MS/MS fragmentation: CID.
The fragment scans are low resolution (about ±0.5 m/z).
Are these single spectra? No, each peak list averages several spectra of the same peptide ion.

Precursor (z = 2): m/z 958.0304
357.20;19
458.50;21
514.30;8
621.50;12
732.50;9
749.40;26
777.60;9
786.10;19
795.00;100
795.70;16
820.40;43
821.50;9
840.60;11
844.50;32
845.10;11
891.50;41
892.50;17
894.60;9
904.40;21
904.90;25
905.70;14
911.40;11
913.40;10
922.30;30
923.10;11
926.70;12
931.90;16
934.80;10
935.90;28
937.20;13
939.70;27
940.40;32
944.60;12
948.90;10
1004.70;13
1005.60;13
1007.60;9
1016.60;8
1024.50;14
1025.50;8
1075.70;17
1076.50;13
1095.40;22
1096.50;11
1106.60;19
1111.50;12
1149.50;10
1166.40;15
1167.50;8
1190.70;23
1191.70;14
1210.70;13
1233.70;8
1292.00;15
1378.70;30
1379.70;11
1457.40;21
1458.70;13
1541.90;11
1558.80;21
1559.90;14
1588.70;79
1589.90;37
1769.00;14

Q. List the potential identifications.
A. INVPISTDALAAQYTPIK
How sure: 99%
Other candidates: none

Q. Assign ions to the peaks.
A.
m/z 357.20: y3
m/z 458.50: y4
m/z 621.50: y5
m/z 749.40: y6
m/z 795.00: y15(2+)
m/z 820.40: y7
m/z 821.50: y7 M+1
m/z 840.60: b8
m/z 844.50: y16(2+)
m/z 891.50: y8
m/z 892.50: y8 M+1
m/z 911.40: b9
m/z 948.90: parent-H2O(2+)
m/z 1004.70: y9
m/z 1007.60: b10-NH3
m/z 1024.50: b10
m/z 1025.50: b10 M+1
m/z 1075.70: y10
m/z 1076.50: y10 M+1
m/z 1095.40: b11
m/z 1096.50: b11 M+1
m/z 1149.50: b12-NH3
m/z 1190.70: y11
m/z 1191.70: y11 M+1
m/z 1378.70: y13
m/z 1379.70: y13 M+1
m/z 1541.90: b15-NH3
m/z 1558.80: b15
m/z 1559.90: b15 M+1
m/z 1588.70: y15
m/z 1769.00: b17

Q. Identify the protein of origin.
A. Spindle pole body component alp6 (alp6, Q9USQ2), residues 759 to 776.

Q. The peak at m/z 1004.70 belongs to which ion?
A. Peak m/z 1004.70 -> y9: the last 9 residues (LAAQYTPIK), charge 1+.